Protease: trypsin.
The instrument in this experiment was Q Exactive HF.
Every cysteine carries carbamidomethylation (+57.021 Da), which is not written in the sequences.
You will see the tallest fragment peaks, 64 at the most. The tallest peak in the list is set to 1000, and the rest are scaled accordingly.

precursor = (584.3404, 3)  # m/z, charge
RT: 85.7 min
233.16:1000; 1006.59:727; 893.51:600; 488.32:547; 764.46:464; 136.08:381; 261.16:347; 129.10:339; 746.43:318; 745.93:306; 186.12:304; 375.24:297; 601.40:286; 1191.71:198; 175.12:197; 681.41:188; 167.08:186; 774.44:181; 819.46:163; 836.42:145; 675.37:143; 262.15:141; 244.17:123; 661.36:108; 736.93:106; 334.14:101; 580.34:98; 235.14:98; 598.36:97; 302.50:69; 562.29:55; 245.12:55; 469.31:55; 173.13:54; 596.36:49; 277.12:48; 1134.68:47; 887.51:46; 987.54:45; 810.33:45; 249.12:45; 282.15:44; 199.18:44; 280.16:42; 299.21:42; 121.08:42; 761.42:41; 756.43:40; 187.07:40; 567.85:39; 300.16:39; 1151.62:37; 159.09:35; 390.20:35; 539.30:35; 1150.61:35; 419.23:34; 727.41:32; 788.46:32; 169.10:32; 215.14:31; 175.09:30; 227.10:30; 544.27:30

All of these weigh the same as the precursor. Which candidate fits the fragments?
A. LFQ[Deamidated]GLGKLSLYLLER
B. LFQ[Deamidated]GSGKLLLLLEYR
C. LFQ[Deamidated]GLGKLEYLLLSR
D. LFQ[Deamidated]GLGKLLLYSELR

(C)

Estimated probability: 99%
Fragment matches: 136.08 (Imm-Y); 175.12 (y1); 186.12 (internal GK); 187.07 (internal Q[Deamidated]G); 233.16 (a2); 245.12 (y2-NH3); 249.12 (internal FQ[Deamidated]-CO); 261.16 (b2); 262.15 (y2); 277.12 (internal FQ[Deamidated]); 299.21 (internal LGK); 300.16 (internal Q[Deamidated]GL); 334.14 (internal FQ[Deamidated]G); 375.24 (y3); 390.20 (b3); 488.32 (y4); 567.85 (y9++); 596.36 (y10++); 601.40 (y5); 681.41 (y12++); 727.41 (b7-H2O); 736.93 (b13-NH3++); 745.93 (y13++); 746.43 (y13++ iso1); 764.46 (y6); 819.46 (y14++); 893.51 (y7); 987.54 (b9); 1006.59 (y8); 1134.68 (y9); 1150.61 (b10); 1151.62 (b10 iso1); 1191.71 (y10)